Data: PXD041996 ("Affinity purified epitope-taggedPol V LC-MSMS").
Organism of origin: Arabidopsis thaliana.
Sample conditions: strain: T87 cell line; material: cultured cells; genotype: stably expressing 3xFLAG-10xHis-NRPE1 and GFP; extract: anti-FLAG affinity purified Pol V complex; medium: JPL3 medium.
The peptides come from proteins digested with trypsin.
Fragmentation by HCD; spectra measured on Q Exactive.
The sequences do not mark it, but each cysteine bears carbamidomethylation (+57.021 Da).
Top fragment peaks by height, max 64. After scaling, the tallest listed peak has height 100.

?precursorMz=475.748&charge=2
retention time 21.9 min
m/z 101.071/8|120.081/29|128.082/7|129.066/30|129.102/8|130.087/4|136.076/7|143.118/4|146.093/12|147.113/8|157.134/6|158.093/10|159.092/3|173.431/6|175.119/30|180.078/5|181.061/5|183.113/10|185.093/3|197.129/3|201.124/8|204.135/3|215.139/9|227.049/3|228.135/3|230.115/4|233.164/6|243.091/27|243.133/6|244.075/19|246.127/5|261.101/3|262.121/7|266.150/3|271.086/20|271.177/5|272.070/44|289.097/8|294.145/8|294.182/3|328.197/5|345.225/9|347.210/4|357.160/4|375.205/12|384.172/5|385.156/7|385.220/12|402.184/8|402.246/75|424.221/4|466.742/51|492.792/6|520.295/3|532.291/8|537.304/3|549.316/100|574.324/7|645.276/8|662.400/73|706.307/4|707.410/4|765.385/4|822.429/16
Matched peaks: 101.071 = a1; 120.081 = Imm-F; 158.093 = y1-NH3; 175.119 = y1; 228.135 = internal-GGL; 261.101 = a2; 262.121 = internal-FGG; 271.086 = b2-H2O; 271.177 = y2-NH3; 272.070 = b2-NH3; 289.097 = b2; 328.197 = y3-NH3; 345.225 = y3; 375.205 = internal-LFGG; 384.172 = b3-H2O; 385.156 = b3-NH3; 385.220 = y4-NH3; 402.184 = b3; 402.246 = y4; 466.742 = precursor-H2O++; 532.291 = y5-NH3; 549.316 = y5; 645.276 = b6-H2O; 662.400 = y6; 822.429 = y7
Best candidate: QCLFGGLR
Assignment confidence: 99%
Also possible: nothing close
Chemical formula: C41H67N13O11S
Protein match: Mitochondrial uncoupling protein 1 (PUMP1, O81845)
Residues: 85-92
Precursor neutral mass: 949.481 Da
Stretches of unproven order: G6-L7